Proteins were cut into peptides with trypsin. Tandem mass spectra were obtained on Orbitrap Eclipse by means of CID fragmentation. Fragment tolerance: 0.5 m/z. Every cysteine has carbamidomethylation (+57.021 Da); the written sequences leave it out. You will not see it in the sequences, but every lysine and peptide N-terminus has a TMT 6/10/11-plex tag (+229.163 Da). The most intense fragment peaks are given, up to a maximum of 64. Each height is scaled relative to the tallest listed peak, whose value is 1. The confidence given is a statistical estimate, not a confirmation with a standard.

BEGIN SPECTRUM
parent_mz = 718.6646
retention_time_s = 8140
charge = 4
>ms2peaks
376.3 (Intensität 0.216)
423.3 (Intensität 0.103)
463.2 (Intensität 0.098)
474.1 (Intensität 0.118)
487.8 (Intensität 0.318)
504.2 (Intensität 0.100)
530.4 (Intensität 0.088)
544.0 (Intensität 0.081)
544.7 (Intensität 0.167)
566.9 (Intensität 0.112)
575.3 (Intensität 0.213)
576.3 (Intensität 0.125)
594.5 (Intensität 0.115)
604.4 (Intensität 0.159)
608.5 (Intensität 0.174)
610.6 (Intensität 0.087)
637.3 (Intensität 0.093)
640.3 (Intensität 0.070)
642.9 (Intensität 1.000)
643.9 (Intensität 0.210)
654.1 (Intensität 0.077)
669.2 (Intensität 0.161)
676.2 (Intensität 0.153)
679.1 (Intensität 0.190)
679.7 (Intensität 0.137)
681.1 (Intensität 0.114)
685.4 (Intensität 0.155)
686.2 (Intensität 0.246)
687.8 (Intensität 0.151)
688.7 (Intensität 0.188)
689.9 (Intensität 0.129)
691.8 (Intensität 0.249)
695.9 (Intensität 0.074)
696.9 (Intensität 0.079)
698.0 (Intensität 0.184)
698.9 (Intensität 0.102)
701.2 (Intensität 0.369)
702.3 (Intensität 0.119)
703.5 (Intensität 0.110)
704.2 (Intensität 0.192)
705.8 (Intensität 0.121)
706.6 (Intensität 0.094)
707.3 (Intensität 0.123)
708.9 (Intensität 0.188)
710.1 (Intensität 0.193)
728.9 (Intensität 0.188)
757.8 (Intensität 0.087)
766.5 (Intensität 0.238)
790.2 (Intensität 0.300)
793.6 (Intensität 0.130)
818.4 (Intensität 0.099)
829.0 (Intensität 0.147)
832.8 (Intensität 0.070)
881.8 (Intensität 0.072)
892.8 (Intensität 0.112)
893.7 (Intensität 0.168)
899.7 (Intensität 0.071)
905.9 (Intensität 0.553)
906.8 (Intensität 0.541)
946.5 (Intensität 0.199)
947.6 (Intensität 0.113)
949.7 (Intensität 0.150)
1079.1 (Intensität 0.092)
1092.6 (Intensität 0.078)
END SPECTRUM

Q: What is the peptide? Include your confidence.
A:
1. KEEELQAALARLDEEIAQK, probability 99%

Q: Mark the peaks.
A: b(13)+++ = 642.9; b(12)++ = 905.9; y(10)++ = 701.2; b(4)++ = 487.8; y(1) = 376.3; y(3) = 575.3; y(6) = 946.5; y(4) or a(2) = 688.7; b(6)++ = 608.5; y(15)++ = 949.7; y(13)++ = 829.0; y(12)++ = 793.6; y(6) M+1 = 947.6; b(3)++ = 423.3; y(2) = 504.2; b(15)++ = 1092.6

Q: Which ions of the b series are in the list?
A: b3, b4, b6, b12, b13 and b15.

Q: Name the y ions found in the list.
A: y1, y2, y3, y6, y10, y12, y13 and y15.

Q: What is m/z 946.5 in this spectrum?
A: That's y(6) at m/z 946.5, in other words the last 6 residues (EEIAQK), charge 1+.